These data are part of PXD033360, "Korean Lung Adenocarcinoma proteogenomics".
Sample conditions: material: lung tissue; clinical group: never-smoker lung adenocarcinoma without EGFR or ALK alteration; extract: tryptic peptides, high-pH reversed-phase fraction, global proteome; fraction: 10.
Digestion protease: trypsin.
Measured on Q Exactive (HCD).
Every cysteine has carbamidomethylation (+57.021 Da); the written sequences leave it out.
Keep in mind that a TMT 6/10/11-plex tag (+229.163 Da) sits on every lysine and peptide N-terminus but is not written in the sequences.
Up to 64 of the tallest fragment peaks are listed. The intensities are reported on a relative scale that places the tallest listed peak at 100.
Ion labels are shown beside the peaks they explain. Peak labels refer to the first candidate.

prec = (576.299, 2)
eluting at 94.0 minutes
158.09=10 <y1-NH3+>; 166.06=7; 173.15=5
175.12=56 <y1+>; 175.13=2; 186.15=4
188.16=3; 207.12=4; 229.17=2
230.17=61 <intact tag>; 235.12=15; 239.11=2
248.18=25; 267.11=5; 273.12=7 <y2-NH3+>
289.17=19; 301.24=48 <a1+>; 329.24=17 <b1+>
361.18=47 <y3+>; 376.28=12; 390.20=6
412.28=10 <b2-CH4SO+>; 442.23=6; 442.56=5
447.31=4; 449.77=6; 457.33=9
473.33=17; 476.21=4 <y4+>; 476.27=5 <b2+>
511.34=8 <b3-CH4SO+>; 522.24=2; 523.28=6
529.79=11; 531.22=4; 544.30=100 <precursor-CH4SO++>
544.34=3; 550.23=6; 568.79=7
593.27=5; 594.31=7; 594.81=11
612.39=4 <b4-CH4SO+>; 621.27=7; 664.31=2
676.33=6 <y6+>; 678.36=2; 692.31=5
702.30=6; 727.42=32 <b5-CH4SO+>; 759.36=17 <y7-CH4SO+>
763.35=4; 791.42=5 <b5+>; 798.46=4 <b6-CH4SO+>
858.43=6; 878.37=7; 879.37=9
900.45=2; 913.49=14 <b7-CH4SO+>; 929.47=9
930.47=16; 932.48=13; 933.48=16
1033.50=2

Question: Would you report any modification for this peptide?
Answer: Yes, as follows: oxidation on M2.

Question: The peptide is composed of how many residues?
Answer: It has 8 residues.

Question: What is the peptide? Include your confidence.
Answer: VM[Oxidation]VTDADR (0.98)

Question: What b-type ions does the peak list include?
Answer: b1, b2 and b5.

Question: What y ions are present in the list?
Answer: y1, y3, y4 and y6.

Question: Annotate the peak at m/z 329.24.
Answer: At m/z 329.24: b1+, corresponding to the first residue (V), charge 1+.